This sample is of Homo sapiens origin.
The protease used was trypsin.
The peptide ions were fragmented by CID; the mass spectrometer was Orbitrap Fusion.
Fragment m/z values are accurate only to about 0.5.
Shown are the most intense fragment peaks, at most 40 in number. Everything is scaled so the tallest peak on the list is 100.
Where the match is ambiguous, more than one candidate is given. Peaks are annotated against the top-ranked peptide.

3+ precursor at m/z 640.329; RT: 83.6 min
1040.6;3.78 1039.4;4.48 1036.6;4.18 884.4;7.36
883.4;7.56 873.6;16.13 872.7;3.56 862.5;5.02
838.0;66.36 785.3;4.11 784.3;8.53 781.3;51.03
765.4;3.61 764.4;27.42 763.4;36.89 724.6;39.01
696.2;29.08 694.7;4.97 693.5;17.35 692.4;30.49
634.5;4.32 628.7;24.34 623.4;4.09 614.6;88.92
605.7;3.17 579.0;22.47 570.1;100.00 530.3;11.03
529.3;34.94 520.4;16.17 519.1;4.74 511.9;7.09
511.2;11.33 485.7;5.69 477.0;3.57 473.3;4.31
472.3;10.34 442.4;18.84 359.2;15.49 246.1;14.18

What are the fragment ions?
y2 +AR = 246.1, y3 +L = 359.2, y4 +L = 472.3, y5 +G = 529.3, y6 +Y = 692.4, y7 +A = 763.4, y8 +V = 862.5, y10 +SS = 1036.6, y10++ = 519.1, b6 = 784.3, b7 +V = 883.4, b7++ = 442.4, b8++ +S = 485.7, b10++ +SV = 579.0, b11++ +A = 614.6, b12++ +Y = 696.2, b13++ +G = 724.6, b14++ +L = 781.3, y13-H2O++ = 623.4, b9-H2O = 1039.4, b9-H2O++ = 520.4, b10-H2O++ = 570.1, precursor-H2O+++ = 634.5, y4 isotope = 473.3, y5 isotope = 530.3, y6 isotope = 693.5, b6 isotope = 785.3

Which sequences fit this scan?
{"(+229.16)-GYGC(+45.99)AGVSSVAYGLLAR": "99%"}

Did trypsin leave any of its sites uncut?
There are none.

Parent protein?
Glutaryl-CoA dehydrogenase, mitochondrial (GCDH, Q92947), residues 112 to 128.

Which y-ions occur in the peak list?
y2, y3, y4, y5, y6, y7, y8 and y10.